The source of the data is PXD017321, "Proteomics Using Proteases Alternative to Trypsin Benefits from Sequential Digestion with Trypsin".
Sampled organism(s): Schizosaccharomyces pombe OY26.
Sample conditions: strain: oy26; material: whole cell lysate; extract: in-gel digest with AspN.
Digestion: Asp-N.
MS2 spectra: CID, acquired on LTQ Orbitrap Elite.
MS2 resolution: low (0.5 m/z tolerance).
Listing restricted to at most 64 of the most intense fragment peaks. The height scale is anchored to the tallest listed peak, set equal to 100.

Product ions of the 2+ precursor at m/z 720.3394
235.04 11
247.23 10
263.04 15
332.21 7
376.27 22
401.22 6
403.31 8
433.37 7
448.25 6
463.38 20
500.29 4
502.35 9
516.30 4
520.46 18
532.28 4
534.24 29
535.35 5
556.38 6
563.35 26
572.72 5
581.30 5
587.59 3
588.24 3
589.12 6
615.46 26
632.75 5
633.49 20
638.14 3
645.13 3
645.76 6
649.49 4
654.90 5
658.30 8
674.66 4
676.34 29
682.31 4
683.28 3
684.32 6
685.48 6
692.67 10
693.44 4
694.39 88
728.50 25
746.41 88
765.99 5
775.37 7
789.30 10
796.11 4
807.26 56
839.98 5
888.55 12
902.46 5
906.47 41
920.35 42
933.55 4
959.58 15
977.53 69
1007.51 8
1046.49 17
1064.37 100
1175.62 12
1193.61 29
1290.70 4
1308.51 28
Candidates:
1) DFIGSLLC(cam)ASEDL - 99%
Modified residues: carbamidomethylation on C8; Calculated monoisotopic mass: 1438.6650 Da; Explained intensity: 82%; Cleavages seen: 10 of 12; From protein: Vacuolar protein sorting/targeting protein 10 (vps10, O42930); Protein's organism: Schizosaccharomyces pombe; Measured neutral mass: 1438.664 Da
Assigned peaks: 235.04 -> a2, 247.23 -> y2, 263.04 -> b2, 376.27 -> y3 or b3, 433.37 -> b4, 463.38 -> y4, 502.35 -> b5-H2O, 516.30 -> y5-H2O, 520.46 -> b5, 534.24 -> y5, 535.35 -> y5 isotope, 615.46 -> b6-H2O, 633.49 -> b6, 676.34 -> y6-H2O, 694.39 -> y6, 728.50 -> b7-H2O, 746.41 -> b7, 789.30 -> y7-H2O, 807.26 -> y7, 888.55 -> b8-H2O, 902.46 -> y8-H2O, 906.47 -> b8, 920.35 -> y8, 959.58 -> b9-H2O, 977.53 -> b9, 1007.51 -> y9, 1046.49 -> b10-H2O or y10-H2O, 1064.37 -> y10, 1175.62 -> b11-H2O, 1193.61 -> b11, 1290.70 -> b12-H2O, 1308.51 -> b12